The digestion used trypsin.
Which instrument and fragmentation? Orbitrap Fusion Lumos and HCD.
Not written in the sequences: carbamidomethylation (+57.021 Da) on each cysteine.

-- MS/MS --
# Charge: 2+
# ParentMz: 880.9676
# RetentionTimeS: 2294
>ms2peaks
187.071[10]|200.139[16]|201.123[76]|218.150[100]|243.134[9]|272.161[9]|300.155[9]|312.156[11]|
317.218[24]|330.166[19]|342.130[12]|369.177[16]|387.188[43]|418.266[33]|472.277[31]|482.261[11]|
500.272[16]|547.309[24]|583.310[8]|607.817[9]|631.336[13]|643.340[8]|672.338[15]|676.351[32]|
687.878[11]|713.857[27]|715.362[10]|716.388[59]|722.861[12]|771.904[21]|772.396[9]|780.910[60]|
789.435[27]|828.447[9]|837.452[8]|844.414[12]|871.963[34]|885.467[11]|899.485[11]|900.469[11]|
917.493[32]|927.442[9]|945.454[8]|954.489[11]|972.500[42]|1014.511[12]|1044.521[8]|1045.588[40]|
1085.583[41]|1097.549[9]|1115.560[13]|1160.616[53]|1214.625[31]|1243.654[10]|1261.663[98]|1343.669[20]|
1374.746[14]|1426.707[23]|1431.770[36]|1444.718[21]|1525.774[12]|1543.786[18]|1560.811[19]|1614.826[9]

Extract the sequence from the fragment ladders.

With m/z 880.9676 and charge 2+, the precursor has a neutral mass of 1759.921 Da.

y-ion series, C-terminus onward, starting at 19.018 (water plus a proton):
y2 218.150: +199.132 = a mass that would fit A + K
y3 317.218: +99.068 = V
y4 418.266: +101.048 = T
y5 547.309: +129.043 = E
y6 676.351: +129.042 = E
y7 789.435: +113.084 = L/I
y8 917.493: +128.058 = Q
y9 1045.588: +128.095 = K
y10 1160.616: +115.028 = D
y11 1261.663: +101.047 = T
y12 1374.746: +113.083 = L/I
y13 1431.770: +57.024 = G
y14 1560.811: +129.041 = E
Remainder from the last y ion to MH+: 200.12 = a mass that would fit L/I + S, or T + V

b ions: N-terminus first, starting mass one proton (1.007):
b2 201.123: +200.116 = a mass that would fit L/I + S, or T + V
b3 330.166: +129.043 = E
b4 387.188: +57.022 = G
b5 500.272: +113.084 = L/I
b? 972.500: +472.228 = a gap, left open
b? 1085.583: +113.083 = L/I
b? 1214.625: +129.042 = E
b? 1343.669: +129.044 = E
b? 1444.718: +101.049 = T
b? 1543.786: +99.068 = V
b? 1614.826: +71.040 = A
What is left from the last b ion to MH+ less water: 128.09 = K

So far the sequence reads [200.116 Da]EGLTDKQLEETVAK, with masses in place of the unread parts. L is written for L/I.

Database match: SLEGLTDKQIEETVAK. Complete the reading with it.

- SL: calculated 200.116, observed 200.116
The peptide's calculated mass is 1759.920 Da.

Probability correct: 99%
Fragment matches:
187.071 int. EG
200.139 y2-H2O
201.123 b2
218.150 y2
243.134 int. LE
272.161 int. GLT
300.155 int. LEG
312.156 b3-H2O
317.218 y3
330.166 b3
369.177 b4-H2O
387.188 b4
418.266 y4
472.277 a5
482.261 b5-H2O
500.272 b5
547.309 y5
583.310 b6-H2O
607.817 b11²⁺
631.336 y11²⁺
672.338 b12²⁺
676.351 y6
687.878 y12²⁺
713.857 b13-H2O²⁺
716.388 y13²⁺
722.861 b13²⁺
771.904 y14-H2O²⁺
772.396 b14²⁺
780.910 y14²⁺
789.435 y7
828.447 y15-H2O²⁺
837.452 y15²⁺
871.963 p-H2O²⁺
899.485 y8-H2O
900.469 y8-NH3
917.493 y8
954.489 b9-H2O
972.500 b9
1045.588 y9
1085.583 b10
1160.616 y10
1214.625 b11
1243.654 y11-H2O
1261.663 y11
1343.669 b12
1374.746 y12
1426.707 b13-H2O
1431.770 y13
1444.718 b13
1525.774 b14-H2O
1543.786 b14
1560.811 y14
1614.826 b15